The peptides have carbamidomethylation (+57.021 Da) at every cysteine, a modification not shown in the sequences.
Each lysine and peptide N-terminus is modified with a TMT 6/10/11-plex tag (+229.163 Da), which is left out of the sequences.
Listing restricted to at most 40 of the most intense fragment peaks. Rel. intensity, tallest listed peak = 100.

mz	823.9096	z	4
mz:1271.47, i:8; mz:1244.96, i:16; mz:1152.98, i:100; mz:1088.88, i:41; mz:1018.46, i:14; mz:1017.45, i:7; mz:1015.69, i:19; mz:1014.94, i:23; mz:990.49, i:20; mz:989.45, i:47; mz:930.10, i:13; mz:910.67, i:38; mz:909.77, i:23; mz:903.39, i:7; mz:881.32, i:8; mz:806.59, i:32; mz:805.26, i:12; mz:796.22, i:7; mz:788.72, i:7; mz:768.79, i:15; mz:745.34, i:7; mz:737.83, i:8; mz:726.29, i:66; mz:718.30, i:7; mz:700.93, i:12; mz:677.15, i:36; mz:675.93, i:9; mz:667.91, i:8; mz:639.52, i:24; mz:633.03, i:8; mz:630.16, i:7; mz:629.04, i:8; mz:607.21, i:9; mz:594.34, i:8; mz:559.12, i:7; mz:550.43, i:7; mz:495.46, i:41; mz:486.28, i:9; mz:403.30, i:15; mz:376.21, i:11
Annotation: b17++ 1152.98 | y7+ 989.45 | y7++ 495.46 | b16++ 1088.88 | b13++ 909.77 | b15++ 1014.94 | y7+ isotope 990.49 | b19++ 1244.96 | y5++ 403.30 | y5+ 805.26 | y1+ 376.21 | y9++ 633.03 | y11++ 737.83 | y8++ 559.12 | b11++ 788.72 | b10++ 745.34 | b4+ 718.30
Proposed sequence: FIIDGWHEM[Oxidation]DSQNPLFQPSPAM[Oxidation]NK
Conf.: 90%
Lower-ranked matches: -
PTMs: oxidation on M9 and oxidation on M22 | Calculated mass: 3291.6099 Da | Error: -0.2 ppm | Explained intensity: 51% | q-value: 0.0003 | Protein match: Hydroxyacyl-coenzyme A dehydrogenase, mitochondrial (HADH, P00348) | Residues: 272-295 | Observed mass: 3291.609 Da

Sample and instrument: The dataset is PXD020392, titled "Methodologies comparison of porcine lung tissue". This sample is of Sus scrofa domesticus origin. Recorded for this sample: material: lung tissue; tmt mix: control and hydrogen sulfide inhalation lung samples; fraction: fraction 4. Digest: trypsin. Recorded with CID fragmentation (instrument: Orbitrap Fusion Lumos). Fragment m/z values are accurate only to about 0.5.